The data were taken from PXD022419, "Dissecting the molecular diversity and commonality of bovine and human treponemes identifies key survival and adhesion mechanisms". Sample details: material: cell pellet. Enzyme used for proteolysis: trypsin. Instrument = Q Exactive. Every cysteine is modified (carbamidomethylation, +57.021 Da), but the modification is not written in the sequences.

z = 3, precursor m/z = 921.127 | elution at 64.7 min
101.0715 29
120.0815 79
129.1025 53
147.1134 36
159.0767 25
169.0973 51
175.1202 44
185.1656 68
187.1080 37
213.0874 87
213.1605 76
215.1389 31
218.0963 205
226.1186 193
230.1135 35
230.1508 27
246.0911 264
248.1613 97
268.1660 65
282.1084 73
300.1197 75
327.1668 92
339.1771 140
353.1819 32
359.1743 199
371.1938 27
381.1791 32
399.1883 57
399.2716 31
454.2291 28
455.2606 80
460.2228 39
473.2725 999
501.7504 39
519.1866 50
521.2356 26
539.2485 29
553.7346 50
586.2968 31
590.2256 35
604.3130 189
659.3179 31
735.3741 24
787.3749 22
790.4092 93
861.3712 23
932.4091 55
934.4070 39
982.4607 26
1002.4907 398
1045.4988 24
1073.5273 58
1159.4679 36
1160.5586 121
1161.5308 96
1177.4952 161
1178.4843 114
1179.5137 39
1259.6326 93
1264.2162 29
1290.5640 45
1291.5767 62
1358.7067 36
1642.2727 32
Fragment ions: y1 +K at 147.1134, y2 +T at 248.1613, y4 +PQ at 473.2725, y5 +M at 604.3130, y7 +SV at 790.4092, y9 +PD at 1002.4907, y9^2 at 501.7504, y10 +A at 1073.5273, y11 +S at 1160.5586, y12 +V at 1259.6326, y13 +V at 1358.7067, b2 +NM at 246.0911, b3 +I at 359.1743, b4 +T at 460.2228, b7 +GAA at 659.3179, b8 +Q at 787.3749, b9 +M(+15.99) at 934.4070, b12 +DGA at 1177.4952, y1-H2O at 129.1025, y2-H2O at 230.1508, y4-H2O at 455.2606, y5-H2O at 586.2968, a2 at 218.0963, int(TG) at 159.0767, int(AP) at 169.0973, int(LV-CO) at 185.1656, int(VS) at 187.1080, int(PD) at 213.0874, int(LV) at 213.1605, int(IT) at 215.1389, int(PQ) at 226.1186, int(QT) at 230.1135, int(PDS-H2O) at 282.1084, int(PDS) at 300.1197, int(PQT) at 327.1668, int(PDSV) at 399.1883, imm Q at 101.0715
ID: NMITGAAQM(+15.99)DGAILVVSAPDSVMPQTK
Chance of being right: 99%
Formula: C116H197N31O40S3
Theoretical neutral mass: 2760.3496 Da
Bond coverage: 17 of 26
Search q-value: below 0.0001
Observed mass: 2760.359 Da
Residues the ladder does not order: N1-M2, G5-A7, D10-A12, P19-D20, S21-V22, P24-Q25